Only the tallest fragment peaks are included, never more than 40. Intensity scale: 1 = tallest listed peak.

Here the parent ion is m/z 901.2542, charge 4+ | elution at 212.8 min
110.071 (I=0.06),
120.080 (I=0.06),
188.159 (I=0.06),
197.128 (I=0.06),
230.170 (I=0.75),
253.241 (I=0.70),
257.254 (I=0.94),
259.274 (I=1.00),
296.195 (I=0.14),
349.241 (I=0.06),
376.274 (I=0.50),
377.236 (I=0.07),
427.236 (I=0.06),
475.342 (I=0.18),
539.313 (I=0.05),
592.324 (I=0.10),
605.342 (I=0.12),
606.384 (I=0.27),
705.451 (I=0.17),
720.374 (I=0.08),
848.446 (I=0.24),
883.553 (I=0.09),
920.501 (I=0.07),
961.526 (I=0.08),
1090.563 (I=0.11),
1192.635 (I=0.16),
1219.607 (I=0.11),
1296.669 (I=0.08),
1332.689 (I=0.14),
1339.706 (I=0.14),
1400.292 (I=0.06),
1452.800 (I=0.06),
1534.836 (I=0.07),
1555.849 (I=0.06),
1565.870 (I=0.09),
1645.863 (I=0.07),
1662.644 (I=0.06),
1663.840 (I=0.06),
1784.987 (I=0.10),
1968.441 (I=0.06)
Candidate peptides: {"(+229.16)-FSQQQLEELK(+229.16)EAFIIFDK(+229.16)DNDK(+229.16)": 0.99}
Mods: a TMT 6/10/11-plex tag on the N-terminus, a TMT 6/10/11-plex tag on K10, a TMT 6/10/11-plex tag on K18 and a TMT 6/10/11-plex tag on K22
Elemental formula: C153[13C]16H265N33[15N]4O48
Intensity explained: 40%
Bond coverage: 15 of 21
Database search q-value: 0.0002
Observed mass: 3600.988 Da
What each peak is: 120.080 (imm(F)); 230.170 (intact tag); 349.241 (a1); 376.274 (y1); 377.236 (b1); 539.313 (y5++); 592.324 (b3); 605.342 (y3); 720.374 (b4); 848.446 (b5); 961.526 (b6); 1090.563 (b7); 1192.635 (y6); 1219.607 (b8); 1332.689 (b9); 1339.706 (y7); 1452.800 (y8); 1565.870 (y9)

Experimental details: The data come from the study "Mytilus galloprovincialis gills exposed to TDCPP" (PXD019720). Biological source: Mytilus galloprovincialis. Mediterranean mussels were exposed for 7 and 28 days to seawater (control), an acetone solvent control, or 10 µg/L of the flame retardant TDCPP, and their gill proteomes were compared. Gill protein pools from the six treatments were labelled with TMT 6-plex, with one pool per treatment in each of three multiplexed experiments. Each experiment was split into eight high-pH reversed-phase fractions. Protease: trypsin. The mass spectrometer used for acquisition was LTQ Orbitrap Elite.